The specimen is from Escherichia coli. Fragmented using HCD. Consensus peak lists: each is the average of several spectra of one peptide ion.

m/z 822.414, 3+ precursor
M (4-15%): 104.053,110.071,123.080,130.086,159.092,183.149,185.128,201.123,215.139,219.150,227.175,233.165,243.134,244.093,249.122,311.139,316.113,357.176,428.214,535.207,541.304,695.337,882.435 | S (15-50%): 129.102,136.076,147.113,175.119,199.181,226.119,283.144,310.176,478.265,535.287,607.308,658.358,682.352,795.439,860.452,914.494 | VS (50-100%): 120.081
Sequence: FYAEALVDSGIEFDLLFGPAYK (very likely)
Organism: Escherichia coli
Order not fixed by the main ion series: F1-Y2, A3-L6, V7-L15, P19-A20
Fragment ions: 147.113 y1+, 310.176 y2+, 478.265 y4+, 535.287 y5+, 682.352 y6+, 795.439 y7+, 311.139 b2+, 695.337 b6+, 129.102 y1-H2O+, 130.086 y1-NH3+, 283.144 a2+, 185.128 internal AL, 199.181 internal LL-CO, 215.139 internal IE-CO, 226.119 internal GPA, 227.175 internal LL, 243.134 internal IE, 120.081 imm F, 136.076 imm Y